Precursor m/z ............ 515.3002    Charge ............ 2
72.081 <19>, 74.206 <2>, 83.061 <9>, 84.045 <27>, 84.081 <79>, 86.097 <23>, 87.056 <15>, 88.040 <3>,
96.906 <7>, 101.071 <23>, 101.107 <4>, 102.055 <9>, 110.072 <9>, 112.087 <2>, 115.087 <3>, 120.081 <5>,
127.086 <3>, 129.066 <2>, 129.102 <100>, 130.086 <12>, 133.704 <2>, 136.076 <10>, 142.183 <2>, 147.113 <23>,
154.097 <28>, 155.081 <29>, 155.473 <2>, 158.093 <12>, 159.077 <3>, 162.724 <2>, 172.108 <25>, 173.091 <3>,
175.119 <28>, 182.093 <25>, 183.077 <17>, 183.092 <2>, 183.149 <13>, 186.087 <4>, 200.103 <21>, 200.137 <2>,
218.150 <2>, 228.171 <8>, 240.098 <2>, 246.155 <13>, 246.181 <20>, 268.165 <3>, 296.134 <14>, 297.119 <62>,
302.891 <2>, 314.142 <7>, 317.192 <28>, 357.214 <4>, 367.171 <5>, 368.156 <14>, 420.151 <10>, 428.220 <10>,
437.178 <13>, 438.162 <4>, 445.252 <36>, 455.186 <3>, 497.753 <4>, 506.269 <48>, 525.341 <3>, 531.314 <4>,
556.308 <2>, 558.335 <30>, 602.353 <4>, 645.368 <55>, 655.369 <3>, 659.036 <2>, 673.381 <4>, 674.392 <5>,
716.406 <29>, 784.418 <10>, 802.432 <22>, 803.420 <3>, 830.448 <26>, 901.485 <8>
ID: KVEAAGVEVK [good, 90%]
PTMs: none; Elemental formula: C45H80N12O15; Error: -0.7 ppm; Matched intensity: 31%; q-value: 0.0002; Stretches of unproven order: K1-V2
Assignments: 129.102 (y1-H2O+), 84.081 (imm(K-NH3)), 84.045 (imm(E-H2O)), 147.113 (y1+), 802.432 (y8+), 246.181 (y2+), 72.081 (imm(V)), 130.086 (y1-NH3+), 784.418 (b8+), 102.055 (imm(E)), 228.171 (b2+), 602.353 (y6+), 101.107 (a1+), 531.314 (y5+), 673.381 (y7+), 357.214 (b3+), 655.369 (b7+), 556.308 (b6+)
Probable co-eluting peptide: QANASLQAAR [z=2] - 175.119 (y1+), 200.103 (b2+), 246.155 (y2+), 317.192 (y3+), 445.252 (y4+), 558.335 (y5+), 645.368 (y6+), 716.406 (y7+), 830.448 (y8+), 901.485 (y9+)

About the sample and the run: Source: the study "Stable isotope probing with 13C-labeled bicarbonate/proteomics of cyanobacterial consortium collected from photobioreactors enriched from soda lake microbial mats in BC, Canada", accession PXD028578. The specimen is from Phormidium sp. OSCR. The sample: material: cell pellet; treatment: 13C-bicarbonate (2% 13C); setting: stirred photobioreactor, 16:8 h light:dark. Digestion: trypsin. Precursors were fragmented using HCD; instrument: Q Exactive.